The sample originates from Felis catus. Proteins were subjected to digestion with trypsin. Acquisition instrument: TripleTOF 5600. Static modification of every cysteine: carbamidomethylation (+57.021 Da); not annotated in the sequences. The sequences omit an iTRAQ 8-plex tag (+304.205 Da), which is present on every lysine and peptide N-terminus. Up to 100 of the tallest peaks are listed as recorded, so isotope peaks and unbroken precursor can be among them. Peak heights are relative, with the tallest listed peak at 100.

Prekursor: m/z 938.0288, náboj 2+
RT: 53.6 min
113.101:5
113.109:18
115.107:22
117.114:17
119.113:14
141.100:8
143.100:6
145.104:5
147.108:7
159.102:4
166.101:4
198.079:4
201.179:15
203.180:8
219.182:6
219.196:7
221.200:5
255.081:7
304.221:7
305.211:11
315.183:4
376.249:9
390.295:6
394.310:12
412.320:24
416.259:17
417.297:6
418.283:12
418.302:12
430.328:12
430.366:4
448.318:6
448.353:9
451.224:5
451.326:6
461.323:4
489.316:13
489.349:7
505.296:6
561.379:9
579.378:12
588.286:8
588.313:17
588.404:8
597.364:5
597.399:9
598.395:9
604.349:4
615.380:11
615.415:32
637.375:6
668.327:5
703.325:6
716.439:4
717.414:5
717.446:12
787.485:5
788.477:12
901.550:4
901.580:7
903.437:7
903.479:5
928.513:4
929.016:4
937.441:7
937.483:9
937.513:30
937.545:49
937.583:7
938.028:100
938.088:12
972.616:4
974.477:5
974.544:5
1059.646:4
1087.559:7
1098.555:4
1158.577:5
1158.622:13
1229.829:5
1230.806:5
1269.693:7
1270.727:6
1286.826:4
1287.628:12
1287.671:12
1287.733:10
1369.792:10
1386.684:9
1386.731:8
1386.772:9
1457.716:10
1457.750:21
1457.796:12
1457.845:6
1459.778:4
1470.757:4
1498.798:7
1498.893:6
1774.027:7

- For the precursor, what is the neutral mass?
  That works out to 1874.043 Da: (m/z − 1.00728) × 2.

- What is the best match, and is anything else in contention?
  LAVEALASLDGDLAGR
Estimated confidence: 0.99

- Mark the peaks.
  prec(2+)	938.028
tag reporter	115.107
y15	1457.750
tag reporter	113.109
y6	588.313
y4	416.259
tag reporter	117.114
tag reporter	119.113
y12	1158.622
y13	1287.671
b1	418.302
b5	788.477
b4	717.446
cleaved tag	305.211
b10	1287.733
b3	588.404
y14	1386.731
y11	1087.559
y9	903.437
b6	901.580
a1	390.295
y7	703.325
tag reporter	113.101
y10	974.477
b7	972.616
b12	1459.778
b8	1059.646

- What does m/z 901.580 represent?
  m/z 901.580 is due to b6, that is, the first 6 residues (LAVEAL), charge 1+.

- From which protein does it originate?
  Creatine kinase B-type (CKB, A0ABI7XBY7), residues 240 to 255.

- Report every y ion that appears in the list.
  y4, y6, y7, y9, y10, y11, y12, y13, y14 and y15.

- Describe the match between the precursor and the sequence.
  Since the calculated m/z is 938.0281, the error works out to +0.8 ppm.